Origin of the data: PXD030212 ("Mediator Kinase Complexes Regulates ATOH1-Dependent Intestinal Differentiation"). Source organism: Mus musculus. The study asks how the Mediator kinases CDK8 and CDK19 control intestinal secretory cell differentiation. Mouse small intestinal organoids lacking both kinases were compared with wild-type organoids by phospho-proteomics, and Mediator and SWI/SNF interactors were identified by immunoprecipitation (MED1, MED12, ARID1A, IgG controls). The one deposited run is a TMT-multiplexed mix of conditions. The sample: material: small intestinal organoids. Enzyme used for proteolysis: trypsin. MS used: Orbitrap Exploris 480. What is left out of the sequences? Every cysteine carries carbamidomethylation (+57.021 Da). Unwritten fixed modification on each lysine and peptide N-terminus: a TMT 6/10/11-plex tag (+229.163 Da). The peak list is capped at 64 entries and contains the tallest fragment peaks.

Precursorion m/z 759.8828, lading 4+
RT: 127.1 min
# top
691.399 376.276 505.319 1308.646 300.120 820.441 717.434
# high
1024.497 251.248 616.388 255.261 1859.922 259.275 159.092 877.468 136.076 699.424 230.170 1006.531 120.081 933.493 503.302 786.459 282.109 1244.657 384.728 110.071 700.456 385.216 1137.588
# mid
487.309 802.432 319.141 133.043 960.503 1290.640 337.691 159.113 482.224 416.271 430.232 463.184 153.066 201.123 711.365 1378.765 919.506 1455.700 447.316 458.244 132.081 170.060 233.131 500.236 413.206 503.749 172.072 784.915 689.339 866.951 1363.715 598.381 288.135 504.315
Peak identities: y1 (376.276), y2 (505.319), y3 (691.399), y4 (820.441), y5 (919.506), y6 (1006.531), b2 (416.271), b3 (503.302), b4 (616.388), b5 (717.434), b6 (877.468), b7 (1024.497), b8 (1137.588), b10 (1308.646), b11 (1455.700), y2-H2O (487.309), y3-NH3++ (337.691), y4-H2O (802.432), b4-H2O (598.381), b5-H2O (699.424), b7-CH4SO (960.503), b10-CH4SO (1244.657), b10-H2O (1290.640), internal NG (172.072), internal SL (201.123), internal PSD-H2O (282.109), internal PSD (300.120), internal NGF (319.141), internal PSDI (413.206), internal YPSD (463.184), internal PSDIS (500.236), immonium F (120.081), immonium C(cam) (133.043), immonium Y (136.076), immonium W (159.092), tag ion (230.170)
Likeliest peptide: SVSLTCM(+15.99)INGFYPSDISVEWEK (99%)
Elemental formula: C130[13C]8H212N28[15N]2O42S2
Theoretical neutral mass: 3035.5026 Da
Precursor error: -0.2 ppm
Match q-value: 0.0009
Stretches of unproven order: S1-V2, N9-G10, Y12-I16